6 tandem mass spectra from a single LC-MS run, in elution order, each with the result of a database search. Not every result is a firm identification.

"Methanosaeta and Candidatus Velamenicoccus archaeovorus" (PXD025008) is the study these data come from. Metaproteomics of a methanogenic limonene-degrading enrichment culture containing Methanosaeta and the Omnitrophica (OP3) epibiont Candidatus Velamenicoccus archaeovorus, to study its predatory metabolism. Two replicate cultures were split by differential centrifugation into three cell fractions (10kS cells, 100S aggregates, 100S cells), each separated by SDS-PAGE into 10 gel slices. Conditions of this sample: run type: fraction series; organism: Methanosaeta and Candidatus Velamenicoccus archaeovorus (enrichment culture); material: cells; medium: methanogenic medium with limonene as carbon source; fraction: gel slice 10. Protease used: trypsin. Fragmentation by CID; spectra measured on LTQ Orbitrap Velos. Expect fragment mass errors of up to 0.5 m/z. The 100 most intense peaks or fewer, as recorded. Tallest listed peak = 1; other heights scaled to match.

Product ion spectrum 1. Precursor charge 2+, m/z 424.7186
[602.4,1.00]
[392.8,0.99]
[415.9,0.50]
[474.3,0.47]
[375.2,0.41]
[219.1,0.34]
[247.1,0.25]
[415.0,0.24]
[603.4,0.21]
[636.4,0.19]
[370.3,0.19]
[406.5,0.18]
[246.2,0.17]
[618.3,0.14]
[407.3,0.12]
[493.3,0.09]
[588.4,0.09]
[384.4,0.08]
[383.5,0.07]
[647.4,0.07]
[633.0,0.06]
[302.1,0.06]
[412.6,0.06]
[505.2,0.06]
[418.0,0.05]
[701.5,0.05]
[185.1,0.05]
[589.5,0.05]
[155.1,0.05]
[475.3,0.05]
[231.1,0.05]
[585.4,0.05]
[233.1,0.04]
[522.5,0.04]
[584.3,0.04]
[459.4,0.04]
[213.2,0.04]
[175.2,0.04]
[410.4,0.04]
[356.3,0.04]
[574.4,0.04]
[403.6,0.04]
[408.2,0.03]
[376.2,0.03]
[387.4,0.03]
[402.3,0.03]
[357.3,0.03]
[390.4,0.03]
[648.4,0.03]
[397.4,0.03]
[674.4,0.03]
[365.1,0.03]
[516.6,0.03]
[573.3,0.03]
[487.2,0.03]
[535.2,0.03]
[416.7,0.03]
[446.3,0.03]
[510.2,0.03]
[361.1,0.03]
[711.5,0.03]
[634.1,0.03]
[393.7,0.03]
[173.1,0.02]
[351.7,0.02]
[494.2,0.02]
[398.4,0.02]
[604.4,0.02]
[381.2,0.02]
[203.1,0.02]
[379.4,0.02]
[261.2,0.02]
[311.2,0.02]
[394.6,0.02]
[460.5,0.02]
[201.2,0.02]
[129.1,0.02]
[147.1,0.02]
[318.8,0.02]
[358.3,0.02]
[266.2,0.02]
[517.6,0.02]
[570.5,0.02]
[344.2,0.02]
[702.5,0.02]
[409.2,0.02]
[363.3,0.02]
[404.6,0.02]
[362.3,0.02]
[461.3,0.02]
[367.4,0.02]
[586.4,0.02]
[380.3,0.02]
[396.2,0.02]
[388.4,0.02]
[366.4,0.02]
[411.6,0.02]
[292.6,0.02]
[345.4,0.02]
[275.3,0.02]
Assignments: 175.2: y1; 219.1: a2; 246.2: y2; 247.1: b2; 375.2: y3 or b3; 415.9: parent-H2O++; 474.3: y4; 475.3: y4 M+1; 584.3: y5-H2O; 602.4: y5; 603.4: b5; 604.4: b5 M+1; 674.4: b6
Top hit: M[Oxidation]VQVEAR
Confidence: 80%

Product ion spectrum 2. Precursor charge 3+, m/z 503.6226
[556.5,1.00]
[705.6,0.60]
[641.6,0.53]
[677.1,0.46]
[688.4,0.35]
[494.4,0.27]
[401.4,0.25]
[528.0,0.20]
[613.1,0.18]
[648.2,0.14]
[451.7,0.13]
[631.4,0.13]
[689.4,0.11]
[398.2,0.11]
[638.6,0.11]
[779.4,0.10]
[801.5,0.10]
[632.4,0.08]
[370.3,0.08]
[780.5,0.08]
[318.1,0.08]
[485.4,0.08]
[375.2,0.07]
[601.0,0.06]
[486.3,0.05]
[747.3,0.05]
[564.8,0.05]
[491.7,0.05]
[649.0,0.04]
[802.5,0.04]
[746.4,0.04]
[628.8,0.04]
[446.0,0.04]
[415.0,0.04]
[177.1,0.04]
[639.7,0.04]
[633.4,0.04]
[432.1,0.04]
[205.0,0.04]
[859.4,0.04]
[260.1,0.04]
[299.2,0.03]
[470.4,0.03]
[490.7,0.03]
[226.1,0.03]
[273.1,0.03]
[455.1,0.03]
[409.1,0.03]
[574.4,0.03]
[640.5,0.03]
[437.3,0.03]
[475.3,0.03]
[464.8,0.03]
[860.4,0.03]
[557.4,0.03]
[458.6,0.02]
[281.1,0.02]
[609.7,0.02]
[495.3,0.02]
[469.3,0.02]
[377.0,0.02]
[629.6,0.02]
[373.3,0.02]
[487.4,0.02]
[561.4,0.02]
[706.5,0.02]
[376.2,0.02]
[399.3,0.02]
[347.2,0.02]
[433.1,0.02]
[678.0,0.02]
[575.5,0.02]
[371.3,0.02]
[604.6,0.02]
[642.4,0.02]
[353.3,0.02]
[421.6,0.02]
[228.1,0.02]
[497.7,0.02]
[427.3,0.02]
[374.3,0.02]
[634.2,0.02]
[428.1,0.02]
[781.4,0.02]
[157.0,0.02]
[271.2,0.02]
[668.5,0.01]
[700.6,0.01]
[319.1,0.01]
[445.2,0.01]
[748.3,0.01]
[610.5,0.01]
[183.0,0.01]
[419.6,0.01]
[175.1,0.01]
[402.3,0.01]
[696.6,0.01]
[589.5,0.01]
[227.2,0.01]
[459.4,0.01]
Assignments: 398.2: b5; 399.3: b5 M+1; 401.4: y3; 402.3: y3 M+1; 451.7: y13+++; 455.1: b6; 528.0: y9++; 556.5: y10++; 613.1: y11++; 638.6: y5-H2O; 639.7: y5-H2O M+1; 641.6: y12++; 677.1: y13++; 705.6: y14++
Top hit: VGAGLGPEGDRVILR
Confidence: 95%

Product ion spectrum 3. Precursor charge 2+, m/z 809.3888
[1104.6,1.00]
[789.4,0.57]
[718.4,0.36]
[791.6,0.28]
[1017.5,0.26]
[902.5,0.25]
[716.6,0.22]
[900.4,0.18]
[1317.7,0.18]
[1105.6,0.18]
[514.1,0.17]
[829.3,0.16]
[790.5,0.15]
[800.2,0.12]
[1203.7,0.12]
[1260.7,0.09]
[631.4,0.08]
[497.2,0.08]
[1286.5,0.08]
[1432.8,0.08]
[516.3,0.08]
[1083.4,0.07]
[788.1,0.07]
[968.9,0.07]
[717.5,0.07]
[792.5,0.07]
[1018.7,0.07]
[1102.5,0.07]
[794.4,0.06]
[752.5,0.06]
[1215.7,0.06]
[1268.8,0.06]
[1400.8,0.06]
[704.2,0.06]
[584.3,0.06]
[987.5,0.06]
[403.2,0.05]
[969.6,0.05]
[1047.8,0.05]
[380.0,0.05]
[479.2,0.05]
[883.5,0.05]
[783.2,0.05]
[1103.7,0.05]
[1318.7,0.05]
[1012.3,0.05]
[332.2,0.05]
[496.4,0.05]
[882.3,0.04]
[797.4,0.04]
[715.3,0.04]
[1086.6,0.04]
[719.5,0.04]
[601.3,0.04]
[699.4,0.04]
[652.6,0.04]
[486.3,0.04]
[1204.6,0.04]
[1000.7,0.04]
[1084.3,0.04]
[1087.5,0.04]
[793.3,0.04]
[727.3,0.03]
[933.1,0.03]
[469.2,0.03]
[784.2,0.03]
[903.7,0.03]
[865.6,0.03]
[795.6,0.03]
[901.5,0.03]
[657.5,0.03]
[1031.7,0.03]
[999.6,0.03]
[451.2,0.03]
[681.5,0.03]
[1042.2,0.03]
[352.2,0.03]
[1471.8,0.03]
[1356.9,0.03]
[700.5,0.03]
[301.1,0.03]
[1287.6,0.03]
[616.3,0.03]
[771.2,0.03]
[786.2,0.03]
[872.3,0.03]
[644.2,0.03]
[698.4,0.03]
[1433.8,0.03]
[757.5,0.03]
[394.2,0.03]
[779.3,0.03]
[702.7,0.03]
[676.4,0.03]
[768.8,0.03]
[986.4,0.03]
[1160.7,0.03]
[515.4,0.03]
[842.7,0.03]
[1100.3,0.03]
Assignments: nothing assigned
Top hit: no reliable match

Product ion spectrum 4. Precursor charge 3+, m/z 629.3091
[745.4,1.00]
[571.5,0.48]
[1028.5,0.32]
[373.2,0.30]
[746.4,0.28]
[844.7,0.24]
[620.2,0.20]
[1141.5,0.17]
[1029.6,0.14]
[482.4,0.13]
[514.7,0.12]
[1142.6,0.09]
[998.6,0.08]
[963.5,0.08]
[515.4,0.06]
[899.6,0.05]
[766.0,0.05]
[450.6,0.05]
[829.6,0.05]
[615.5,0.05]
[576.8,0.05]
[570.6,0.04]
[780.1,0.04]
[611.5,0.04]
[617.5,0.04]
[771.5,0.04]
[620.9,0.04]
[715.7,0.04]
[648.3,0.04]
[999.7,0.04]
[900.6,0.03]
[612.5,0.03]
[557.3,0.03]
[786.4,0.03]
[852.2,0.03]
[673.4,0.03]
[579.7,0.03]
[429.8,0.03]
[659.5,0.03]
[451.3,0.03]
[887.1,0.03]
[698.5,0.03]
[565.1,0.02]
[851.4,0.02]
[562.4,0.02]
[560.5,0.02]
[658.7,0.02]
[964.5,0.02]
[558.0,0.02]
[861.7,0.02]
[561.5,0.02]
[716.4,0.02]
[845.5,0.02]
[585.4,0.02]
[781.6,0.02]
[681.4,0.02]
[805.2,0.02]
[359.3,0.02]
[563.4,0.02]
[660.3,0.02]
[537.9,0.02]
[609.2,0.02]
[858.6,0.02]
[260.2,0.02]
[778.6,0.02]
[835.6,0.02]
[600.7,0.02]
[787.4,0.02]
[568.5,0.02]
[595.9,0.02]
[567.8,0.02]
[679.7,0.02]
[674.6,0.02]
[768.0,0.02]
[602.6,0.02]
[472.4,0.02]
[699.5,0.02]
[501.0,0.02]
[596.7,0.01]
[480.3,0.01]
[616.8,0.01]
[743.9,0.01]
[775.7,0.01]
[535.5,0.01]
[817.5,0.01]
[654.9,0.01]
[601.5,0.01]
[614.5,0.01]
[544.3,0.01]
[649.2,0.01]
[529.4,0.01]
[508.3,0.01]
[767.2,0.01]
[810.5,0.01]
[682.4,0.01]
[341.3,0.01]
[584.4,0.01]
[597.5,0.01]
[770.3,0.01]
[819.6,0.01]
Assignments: 373.2: y7++; 429.8: y8++; 514.7: b9++; 571.5: b10++; 620.2: b11++; 659.5: y12++; 698.5: b6; 745.4: y7; 746.4: y7 M+1; 1028.5: b9; 1029.6: b9 M+1; 1141.5: b10; 1142.6: b10 M+1
Top hit: NPIPFEMAQIPGPEM[Oxidation]AK
Confidence: 98%

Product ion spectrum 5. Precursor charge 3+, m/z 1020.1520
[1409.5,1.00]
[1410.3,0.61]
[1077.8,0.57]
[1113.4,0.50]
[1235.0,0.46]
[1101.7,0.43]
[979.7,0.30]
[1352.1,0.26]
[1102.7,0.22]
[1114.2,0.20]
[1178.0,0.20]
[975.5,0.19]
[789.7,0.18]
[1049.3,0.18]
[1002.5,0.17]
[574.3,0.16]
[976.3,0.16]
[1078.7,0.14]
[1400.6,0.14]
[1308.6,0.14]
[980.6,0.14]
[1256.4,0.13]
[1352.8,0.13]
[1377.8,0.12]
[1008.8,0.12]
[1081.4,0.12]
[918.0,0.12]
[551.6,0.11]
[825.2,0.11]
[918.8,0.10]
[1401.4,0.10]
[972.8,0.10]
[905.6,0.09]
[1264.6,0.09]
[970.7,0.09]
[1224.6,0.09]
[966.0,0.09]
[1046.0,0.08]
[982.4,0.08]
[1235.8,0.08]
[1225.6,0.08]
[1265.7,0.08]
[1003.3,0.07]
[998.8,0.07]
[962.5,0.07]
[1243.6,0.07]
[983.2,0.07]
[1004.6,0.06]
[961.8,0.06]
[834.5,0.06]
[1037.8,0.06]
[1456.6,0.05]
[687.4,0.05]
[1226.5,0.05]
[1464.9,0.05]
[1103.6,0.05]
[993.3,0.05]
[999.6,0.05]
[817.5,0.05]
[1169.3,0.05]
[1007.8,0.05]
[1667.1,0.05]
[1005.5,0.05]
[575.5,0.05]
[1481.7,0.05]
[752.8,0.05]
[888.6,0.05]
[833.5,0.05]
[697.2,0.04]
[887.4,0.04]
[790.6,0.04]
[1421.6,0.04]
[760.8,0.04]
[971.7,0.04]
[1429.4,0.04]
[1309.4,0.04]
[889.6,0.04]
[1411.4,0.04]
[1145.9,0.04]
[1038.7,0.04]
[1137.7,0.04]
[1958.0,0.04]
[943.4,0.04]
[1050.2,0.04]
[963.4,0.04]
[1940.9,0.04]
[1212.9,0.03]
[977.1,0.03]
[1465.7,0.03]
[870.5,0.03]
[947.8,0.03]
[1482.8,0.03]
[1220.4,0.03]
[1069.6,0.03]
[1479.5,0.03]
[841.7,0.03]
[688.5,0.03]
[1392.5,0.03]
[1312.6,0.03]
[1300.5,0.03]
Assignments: 551.6: y11++; 574.3: y6; 575.5: y6 M+1; 687.4: y7; 789.7: y15++; 825.2: y16++; 887.4: b8-H2O; 905.6: b8; 918.0: y17++; 962.5: b9; 963.4: b9 M+1; 970.7: b17-H2O++; 975.5: y18++; 979.7: b17++; 1004.6: y10; 1005.5: y10 M+1; 1049.3: y19++; 1077.8: y20++; 1101.7: y11; 1102.7: y11 M+1; 1113.4: y21++; 1224.6: b11; 1225.6: b11 M+1; 1235.0: y23++; 1264.6: y12; 1265.7: y12 M+1; 1308.6: y24++; 1352.1: y25++; 1409.5: y26++; 1456.6: b27++; 1481.7: b13; 1482.8: b13 M+1; 1958.0: b17
Top hit: IQDSFNEAGFDWAGQKYPAM[Oxidation]VLPGMAAK
Confidence: 99%

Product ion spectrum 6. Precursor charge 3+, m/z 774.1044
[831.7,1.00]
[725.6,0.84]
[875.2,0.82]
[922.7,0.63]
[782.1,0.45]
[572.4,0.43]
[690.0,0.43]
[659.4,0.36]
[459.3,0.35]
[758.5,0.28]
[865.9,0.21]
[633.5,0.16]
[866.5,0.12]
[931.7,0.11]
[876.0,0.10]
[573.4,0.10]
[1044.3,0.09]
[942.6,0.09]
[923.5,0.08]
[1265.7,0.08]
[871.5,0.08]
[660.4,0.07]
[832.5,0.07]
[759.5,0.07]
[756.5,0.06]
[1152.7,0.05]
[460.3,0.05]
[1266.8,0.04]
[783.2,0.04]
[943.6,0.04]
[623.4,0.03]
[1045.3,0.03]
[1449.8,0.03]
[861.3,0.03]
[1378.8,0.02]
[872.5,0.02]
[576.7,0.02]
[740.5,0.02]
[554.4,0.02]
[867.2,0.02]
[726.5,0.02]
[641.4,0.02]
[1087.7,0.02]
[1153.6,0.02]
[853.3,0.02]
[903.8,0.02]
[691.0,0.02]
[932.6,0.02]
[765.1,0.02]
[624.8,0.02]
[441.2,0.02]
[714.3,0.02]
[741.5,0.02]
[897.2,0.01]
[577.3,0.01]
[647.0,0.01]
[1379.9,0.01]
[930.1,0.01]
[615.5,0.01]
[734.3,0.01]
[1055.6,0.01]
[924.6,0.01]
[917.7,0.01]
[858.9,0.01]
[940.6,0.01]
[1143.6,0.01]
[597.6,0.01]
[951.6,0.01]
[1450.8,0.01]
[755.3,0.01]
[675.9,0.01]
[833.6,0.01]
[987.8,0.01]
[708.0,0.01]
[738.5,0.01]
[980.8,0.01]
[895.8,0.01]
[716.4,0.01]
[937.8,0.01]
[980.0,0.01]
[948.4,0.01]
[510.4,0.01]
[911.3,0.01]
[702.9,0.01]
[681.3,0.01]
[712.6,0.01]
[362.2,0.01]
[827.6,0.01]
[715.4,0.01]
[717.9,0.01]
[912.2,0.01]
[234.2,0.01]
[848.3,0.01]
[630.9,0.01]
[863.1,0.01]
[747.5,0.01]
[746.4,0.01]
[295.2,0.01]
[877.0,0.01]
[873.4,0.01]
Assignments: nothing assigned
Top hit: unknown